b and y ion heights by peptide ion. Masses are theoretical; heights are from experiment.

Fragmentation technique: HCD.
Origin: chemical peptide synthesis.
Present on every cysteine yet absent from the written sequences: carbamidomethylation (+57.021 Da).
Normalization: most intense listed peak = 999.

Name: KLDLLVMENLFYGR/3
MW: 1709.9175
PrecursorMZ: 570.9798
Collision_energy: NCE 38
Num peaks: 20
175.119 177 y1
232.140 175 y2
242.186 26 b2
271.640 16 y4^2
328.182 9 y5^2
357.213 84 b3
395.204 618 y3
470.297 125 b4
542.272 999 y4
583.381 298 b5
655.356 250 y5
682.450 398 b6
769.399 338 y6
813.490 135 b7
898.442 174 y7
942.533 77 b8
1029.482 86 y8
1056.576 74 b9
1128.551 9 y9
1169.660 9 b10

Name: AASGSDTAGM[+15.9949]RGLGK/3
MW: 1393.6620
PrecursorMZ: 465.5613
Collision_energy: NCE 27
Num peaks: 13
143.081 227 b2
147.113 33 y1
204.134 23 y2
230.114 19 b3
453.745 56 y9^2
511.258 54 y10^2
554.774 83 y11^2
583.285 237 y12^2
626.801 999 y13^2
662.320 114 y14^2
734.398 32 y7
805.435 19 y8
906.483 18 y9

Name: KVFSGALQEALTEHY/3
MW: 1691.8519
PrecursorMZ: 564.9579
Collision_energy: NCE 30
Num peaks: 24
182.081 511 y1
228.171 17 b2
319.140 406 y2
331.661 53 y5^2
352.211 99 b7^2
375.239 60 b3
416.240 85 b8^2
448.183 119 y3
480.761 153 b9^2
495.730 30 y8^2
516.280 16 b10^2
519.293 71 b5
549.230 588 y4
552.272 69 y9^2
590.330 999 b6
662.314 490 y5
703.414 573 b7
733.352 463 y6
756.396 35 b14^2
831.472 252 b8
862.394 440 y7
960.515 148 b9
990.453 71 y8
1031.552 96 b10

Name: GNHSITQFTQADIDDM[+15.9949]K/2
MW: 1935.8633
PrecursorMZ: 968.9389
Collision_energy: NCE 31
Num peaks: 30
147.113 157 y1
294.148 767 y2
309.131 723 b3
396.163 999 b4
409.175 319 y3
509.247 385 b5
524.202 429 y4
593.286 64 b11^2
610.294 321 b6
637.286 367 y5
650.799 78 b12^2
738.353 412 b7
752.313 265 y6
823.350 297 y7
883.407 235 y15^2
885.421 324 b8
951.409 329 y8
986.469 157 b9
1052.456 340 y9
1114.528 157 b10
1185.565 160 b11
1199.525 326 y10
1300.592 262 b12
1327.583 105 y11
1413.676 98 b13
1428.631 547 y12
1528.703 105 b14
1541.715 159 y13
1628.747 153 y14
1643.730 119 b15

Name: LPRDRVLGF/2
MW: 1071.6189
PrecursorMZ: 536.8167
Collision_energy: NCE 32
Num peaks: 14
166.086 999 y1
223.108 793 y2
319.690 476 b5^2
336.192 121 y3
367.245 121 b3
369.224 136 b6^2
425.767 242 b7^2
431.748 251 y7^2
454.277 340 b8^2
480.275 879 y8^2
482.272 588 b4
591.361 717 y5
706.388 507 y6
862.489 92 y7

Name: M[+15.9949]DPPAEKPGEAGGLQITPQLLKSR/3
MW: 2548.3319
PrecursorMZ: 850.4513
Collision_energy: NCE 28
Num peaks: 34
175.119 72 y1
262.151 46 y2
263.070 287 b2
360.122 109 b3
390.246 58 y3
421.266 246 y7^2
471.790 161 y8^2
503.330 30 y4
528.212 20 b5
528.332 46 y9^2
592.362 66 y10^2
616.414 57 y5
657.255 78 b6
677.414 28 y12^2
683.819 72 b14^2
705.925 24 y13^2
741.444 68 y14^2
744.473 28 y6
747.848 154 b15^2
804.390 58 b16^2
841.525 999 y7
854.914 39 b17^2
883.002 241 y17^2
942.573 542 y8
947.049 93 y18^2
967.470 44 b19^2
1011.571 39 y19^2
1047.089 57 y20^2
1055.657 319 y9
1095.616 263 y21^2
1144.142 500 y22^2
1183.716 202 y10
1366.631 54 b14
1494.689 59 b15

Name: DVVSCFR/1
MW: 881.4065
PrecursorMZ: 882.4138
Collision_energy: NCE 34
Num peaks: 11
175.119 489 y1
215.103 406 b2
314.171 362 b3
322.187 201 y2
401.203 144 b4
482.218 92 y3
561.234 36 b5
569.250 99 y4
668.318 56 y5
708.302 16 b6
767.387 999 y6

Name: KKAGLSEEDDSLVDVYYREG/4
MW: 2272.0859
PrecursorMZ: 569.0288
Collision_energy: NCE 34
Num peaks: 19
129.102 648 b2^2
257.197 32 b2
344.158 154 y5^2
361.183 145 y3
458.237 30 b13^3
479.746 35 b9^2
498.340 41 b5
524.246 574 y4
537.259 138 b10^2
580.775 297 b11^2
637.317 359 b12^2
686.851 84 b13^2
687.310 999 y5
714.414 38 b7
744.365 195 b14^2
786.378 242 y6
901.405 560 y7
1000.473 74 y8
1160.543 66 b11

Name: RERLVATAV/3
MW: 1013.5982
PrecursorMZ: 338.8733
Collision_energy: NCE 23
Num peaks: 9
118.086 265 y1
189.123 40 y2
221.630 9 b3^2
278.172 10 b4^2
327.706 22 b5^2
363.224 70 b6^2
413.748 599 b7^2
449.267 999 b8^2
826.489 16 b7

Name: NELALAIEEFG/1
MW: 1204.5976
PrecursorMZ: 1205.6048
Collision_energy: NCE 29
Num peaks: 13
223.108 46 y2
244.093 234 b2
352.150 25 y3
357.177 488 b3
428.214 864 b4
541.298 459 b5
612.335 999 b6
665.314 39 y6
725.419 283 b7
778.398 26 y7
854.462 146 b8
983.504 115 b9
1130.573 22 b10

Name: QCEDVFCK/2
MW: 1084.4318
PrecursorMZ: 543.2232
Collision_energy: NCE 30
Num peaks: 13
147.113 347 y1
289.096 98 b2
307.143 999 y2
418.139 17 b3
454.212 985 y3
479.194 63 y7^2
533.166 16 b4
553.280 416 y4
632.234 30 b5
668.307 541 y5
797.350 709 y6
939.333 30 b7
957.380 178 y7